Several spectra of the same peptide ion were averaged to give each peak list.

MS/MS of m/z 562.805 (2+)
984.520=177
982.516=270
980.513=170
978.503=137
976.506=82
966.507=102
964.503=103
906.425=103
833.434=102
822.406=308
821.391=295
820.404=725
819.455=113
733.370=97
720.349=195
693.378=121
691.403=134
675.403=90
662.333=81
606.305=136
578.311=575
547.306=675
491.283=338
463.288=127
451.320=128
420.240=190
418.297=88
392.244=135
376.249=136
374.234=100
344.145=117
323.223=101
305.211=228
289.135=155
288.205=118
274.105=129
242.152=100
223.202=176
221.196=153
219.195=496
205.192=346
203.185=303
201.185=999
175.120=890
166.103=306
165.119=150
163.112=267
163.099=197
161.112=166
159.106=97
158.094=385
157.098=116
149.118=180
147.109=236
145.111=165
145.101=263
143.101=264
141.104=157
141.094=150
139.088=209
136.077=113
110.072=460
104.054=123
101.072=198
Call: [iTRAQ8plex]-SADIQMR (very strong, 99%)
Chemical formula: C39[13C]7H81N14[15N]O15S | Calculated mass: 1123.5962 Da | Share of listed intensity explained: 27% | Backbone bonds with an ion: 6 of 6 | From protein: HTH-type transcriptional regulator KdgR (kdgR, P76268) | Taxon: Escherichia coli
Ion assignments:
| m/z | ion |
|---|---|
| 175.120 | y(1) |
| 547.306 | y(4) |
| 578.311 | b(3) |
| 158.094 | y(1)-NH3 |
| 305.211 | intact tag |
| 101.072 | immonium Q |
| 289.135 | y(2)-NH3 |
| 392.244 | b(1) |
| 691.403 | b(4) |
| 463.288 | b(2) |
| 104.054 | immonium M |
| 819.455 | b(5) |
| 733.370 | y(6) |
| 662.333 | y(5) |

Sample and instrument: In terms of species, the sample is from Escherichia coli. The experiment used HCD for fragmentation.